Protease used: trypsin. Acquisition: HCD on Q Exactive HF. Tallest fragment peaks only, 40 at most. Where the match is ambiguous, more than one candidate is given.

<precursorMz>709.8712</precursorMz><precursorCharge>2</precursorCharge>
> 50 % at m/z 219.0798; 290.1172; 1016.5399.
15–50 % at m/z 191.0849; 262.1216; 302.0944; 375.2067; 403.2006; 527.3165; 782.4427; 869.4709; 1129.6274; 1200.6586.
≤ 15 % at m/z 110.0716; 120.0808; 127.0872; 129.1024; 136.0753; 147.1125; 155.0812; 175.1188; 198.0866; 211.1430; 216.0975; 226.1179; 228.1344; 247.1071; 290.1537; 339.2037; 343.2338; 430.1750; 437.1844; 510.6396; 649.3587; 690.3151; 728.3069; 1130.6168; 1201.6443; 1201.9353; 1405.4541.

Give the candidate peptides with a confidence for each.
M(ox)AAIFSAPSPSPVK
How sure: almost certain

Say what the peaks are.
219.0798 -> b_2, 1016.5399 -> y_10, 290.1172 -> b_3, 869.4709 -> y_9, 1129.6274 -> y_11, 403.2006 -> b_4, 191.0849 -> a_2, 262.1216 -> a_3, 1200.6586 -> y_12, 782.4427 -> y_8, 375.2067 -> a_4, 527.3165 -> y_5, 343.2338 -> y_3, 226.1179 -> b_3-CH4SO, 120.0808 -> immonium F, 147.1125 -> y_1, 129.1024 -> y_1-H2O, 339.2037 -> b_4-CH4SO, 155.0812 -> b_2-CH4SO

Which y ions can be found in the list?
y1, y3, y5, y8, y9, y10, y11 and y12.

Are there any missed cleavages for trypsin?
No missed cleavages.

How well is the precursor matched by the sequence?
Calculation gives m/z 709.8710, hence an error of +0.2 ppm.

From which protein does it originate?
4-hydroxy-tetrahydrodipicolinate synthase (dapA, A0A3S6QPS5, Liquorilactobacillus hordei), residues 243 to 256.